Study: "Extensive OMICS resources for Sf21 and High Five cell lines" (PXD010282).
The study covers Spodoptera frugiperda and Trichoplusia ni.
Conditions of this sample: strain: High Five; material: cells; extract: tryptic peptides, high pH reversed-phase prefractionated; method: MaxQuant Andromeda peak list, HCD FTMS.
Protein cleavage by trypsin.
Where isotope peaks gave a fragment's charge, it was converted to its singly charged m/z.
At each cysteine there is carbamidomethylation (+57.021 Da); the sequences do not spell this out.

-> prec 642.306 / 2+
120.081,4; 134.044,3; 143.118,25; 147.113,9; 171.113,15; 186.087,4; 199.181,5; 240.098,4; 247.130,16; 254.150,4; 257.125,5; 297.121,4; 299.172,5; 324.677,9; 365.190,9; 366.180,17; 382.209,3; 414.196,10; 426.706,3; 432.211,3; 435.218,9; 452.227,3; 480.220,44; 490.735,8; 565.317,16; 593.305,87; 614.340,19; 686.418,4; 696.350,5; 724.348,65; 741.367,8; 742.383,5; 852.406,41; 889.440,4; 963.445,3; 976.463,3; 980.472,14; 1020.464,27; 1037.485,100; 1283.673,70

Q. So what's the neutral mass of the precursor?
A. Evaluating 2 × (m/z − 1.00728) gives 1282.597 Da.

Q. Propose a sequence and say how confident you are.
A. DLHNLMQQGLD
Posterior probability: 99%

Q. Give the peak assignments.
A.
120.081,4 ?; 134.044,3 y1; 143.118,25 internal-GL-CO; 147.113,9 ?; 171.113,15 internal-GL; 186.087,4 internal-QG; 199.181,5 ?; 240.098,4 ?; 247.130,16 y2; 254.150,4 ?; 257.125,5 internal-QQ; 297.121,4 ?; 299.172,5 internal-QGL; 324.677,9 ?; 365.190,9 ?; 366.180,17 b3; 382.209,3 ?; 414.196,10 y4-H2O; 426.706,3 b7^2; 432.211,3 y4; 435.218,9 ?; 452.227,3 a4; 480.220,44 b4; 490.735,8 b8^2; 565.317,16 ?; 593.305,87 b5; 614.340,19 ?; 686.418,4 ?; 696.350,5 a6; 724.348,65 b6; 741.367,8 ?; 742.383,5 ?; 852.406,41 b7; 889.440,4 ?; 963.445,3 b8-NH3; 976.463,3 ?; 980.472,14 b8; 1020.464,27 b9-NH3; 1037.485,100 b9; 1283.673,70 ?

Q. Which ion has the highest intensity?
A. For m/z 1037.485, the assignment is b9: the first 9 residues (DLHNLMQQG), charge 1+.

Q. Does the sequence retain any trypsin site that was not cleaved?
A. No.

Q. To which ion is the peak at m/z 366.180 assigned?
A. The signal at m/z 366.180 is annotated b3: the first 3 residues (DLH), charge 1+.

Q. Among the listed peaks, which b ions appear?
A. b3, b4, b5, b6, b7, b8 and b9.